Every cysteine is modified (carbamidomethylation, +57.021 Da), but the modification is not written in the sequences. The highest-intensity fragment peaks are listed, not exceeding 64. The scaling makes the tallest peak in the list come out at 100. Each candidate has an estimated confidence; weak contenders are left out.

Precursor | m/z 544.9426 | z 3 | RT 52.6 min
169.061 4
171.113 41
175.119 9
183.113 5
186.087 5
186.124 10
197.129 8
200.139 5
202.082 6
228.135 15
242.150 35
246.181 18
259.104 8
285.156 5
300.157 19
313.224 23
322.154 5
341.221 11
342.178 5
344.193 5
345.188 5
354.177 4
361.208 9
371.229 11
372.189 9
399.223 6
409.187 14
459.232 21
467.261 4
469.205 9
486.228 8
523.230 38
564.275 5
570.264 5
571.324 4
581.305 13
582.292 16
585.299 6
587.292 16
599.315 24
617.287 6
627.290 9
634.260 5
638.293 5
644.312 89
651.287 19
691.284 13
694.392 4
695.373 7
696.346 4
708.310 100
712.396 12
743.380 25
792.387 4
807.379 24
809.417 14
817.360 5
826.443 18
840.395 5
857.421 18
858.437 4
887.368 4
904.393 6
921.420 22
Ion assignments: 175.12: y1+ +R; 322.15: y2+ +M[Oxidation]; 409.19: y3+ +S; 523.23: y4+ +N; 651.29: y5+ +Q; 708.31: y6+ +G; 807.38: y7+ +V; 921.42: y8+ +N; 171.11: b2+ +LG; 242.15: b3+ +A; 341.22: b4+ +V; 599.32: b7+ +GSN; 712.40: b8+ +L; 826.44: b9+ +N; 345.19: y3-CH4SO+; 459.23: y4-CH4SO+; 587.29: y5-CH4SO+; 634.26: y5-NH3+; 644.31: y6-CH4SO+; 691.28: y6-NH3+; 743.38: y7-CH4SO+; 857.42: y8-CH4SO+; 904.39: y8-NH3+; 638.29: y12-NH3++; 467.26: b6-H2O+; 581.31: b7-H2O+; 582.29: b7-NH3+; 694.39: b8-H2O+; 695.37: b8-NH3+; 809.42: b9-NH3+; 313.22: a4+; 571.32: a7+; 186.09: GQ internal; 200.14: NL-CO internal; 202.08: SN internal; 228.14: NL internal; 259.10: GSN internal; 285.16: VGQ internal; 342.18: NLN internal; 372.19: GSNL internal
Best candidate: LGAVGSNLNVGQNSM[Oxidation]R (confident, 99%)
Formula: C65H113N23O24S
Precursor error: +0.6 ppm
Share of listed intensity explained: 81%
Cleavages seen: 12 of 15
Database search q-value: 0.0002
From protein: Uncharacterized protein (RvY_08490-2, A0A1D1VF63)
Order taken from the database: L1-G2, G5-N7

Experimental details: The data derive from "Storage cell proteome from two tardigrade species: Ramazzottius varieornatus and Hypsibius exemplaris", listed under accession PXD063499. The study's record names Ramazzottius varieornatus and Hypsibius exemplaris. Protease used: trypsin. For these measurements the instrument was Orbitrap Exploris 480 and fragmentation was done by HCD.